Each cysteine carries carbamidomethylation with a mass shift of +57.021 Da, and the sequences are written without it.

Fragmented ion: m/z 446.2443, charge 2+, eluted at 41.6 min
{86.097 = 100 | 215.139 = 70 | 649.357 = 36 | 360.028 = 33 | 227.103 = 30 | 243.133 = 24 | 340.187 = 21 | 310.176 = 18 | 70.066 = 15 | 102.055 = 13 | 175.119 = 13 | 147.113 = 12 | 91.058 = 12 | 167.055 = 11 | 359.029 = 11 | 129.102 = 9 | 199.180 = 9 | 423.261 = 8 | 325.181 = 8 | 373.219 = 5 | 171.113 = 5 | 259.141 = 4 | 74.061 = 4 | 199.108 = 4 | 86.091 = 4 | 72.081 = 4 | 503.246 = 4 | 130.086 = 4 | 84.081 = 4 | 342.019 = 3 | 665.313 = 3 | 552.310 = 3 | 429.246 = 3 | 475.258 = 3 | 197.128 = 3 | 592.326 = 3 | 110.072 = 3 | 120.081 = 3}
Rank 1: LEPEIYK
Assignment confidence: confident, 99%
Precursor mass error: -1.0 ppm
Cleavages seen: 5 of 6
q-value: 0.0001
Observed mass: 890.474 Da
Ion assignments: 70.07 imm. P | 84.08 imm. K-NH3 | 86.10 imm. L/I | 102.06 imm. E | 129.10 y1-H2O | 130.09 y1-NH3 | 147.11 y1 | 199.11 EP-CO internal | 215.14 a2 | 227.10 EP internal | 243.13 b2 | 310.18 y2 | 325.18 y5++ | 340.19 b3 | 423.26 y3 | 552.31 y4 | 649.36 y5

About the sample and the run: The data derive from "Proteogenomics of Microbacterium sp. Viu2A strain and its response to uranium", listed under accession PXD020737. Species of origin: Microbacterium sp. The enzyme used for digestion was trypsin. These spectra were measured on Q Exactive HF.